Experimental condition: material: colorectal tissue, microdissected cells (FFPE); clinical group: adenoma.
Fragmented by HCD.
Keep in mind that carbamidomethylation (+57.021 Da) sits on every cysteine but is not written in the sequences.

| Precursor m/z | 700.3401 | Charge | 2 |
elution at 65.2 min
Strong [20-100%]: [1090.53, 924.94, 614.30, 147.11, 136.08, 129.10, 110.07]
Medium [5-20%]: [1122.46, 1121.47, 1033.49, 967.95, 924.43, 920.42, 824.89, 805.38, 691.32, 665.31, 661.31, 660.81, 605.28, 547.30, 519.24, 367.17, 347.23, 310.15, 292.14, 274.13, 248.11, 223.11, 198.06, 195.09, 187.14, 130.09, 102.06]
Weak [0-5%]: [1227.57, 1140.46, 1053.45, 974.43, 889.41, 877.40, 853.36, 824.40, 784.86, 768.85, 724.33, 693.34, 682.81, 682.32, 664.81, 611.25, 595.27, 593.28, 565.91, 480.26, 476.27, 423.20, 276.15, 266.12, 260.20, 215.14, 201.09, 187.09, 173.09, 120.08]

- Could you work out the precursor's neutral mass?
  Take the m/z, subtract 1.00728, multiply what remains by 2, and you get 1398.666 Da.

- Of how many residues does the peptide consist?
  Peptide length = 13 residues.

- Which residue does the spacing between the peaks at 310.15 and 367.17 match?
  Difference 57.02, in line with glycine (G) (residue mass 57.02).

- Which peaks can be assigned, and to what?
  147.11 -> y1, 260.20 -> y2, 347.23 -> y3, 476.27 -> y4, 547.30 -> y5, 805.38 -> y7, 920.42 -> y8, 1033.49 -> y9, 1090.53 -> y10, 1227.57 -> y11, 614.30 -> y11 2+, 664.81 -> y12 2+, 173.09 -> b2, 310.15 -> b3, 367.17 -> b4, 480.26 -> b5, 595.27 -> b6, 724.33 -> b7, 853.36 -> b8, 1053.45 -> b10, 1140.46 -> b11, 129.10 -> y1-H2O, 130.09 -> y1-NH3, 605.28 -> y11-H2O 2+, 292.14 -> b3-H2O, 1122.46 -> b11-H2O, 691.32 -> precursor-H2O 2+, 195.09 -> internal-HG, 201.09 -> internal-EA, 423.20 -> internal-HGLD, 102.06 -> immonium E, 110.07 -> immonium H

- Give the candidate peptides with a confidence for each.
  * ATHGLDEEAESLK	0.99

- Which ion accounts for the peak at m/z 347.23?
  At m/z 347.23: y3, corresponding to the last 3 residues (SLK), charge 1+.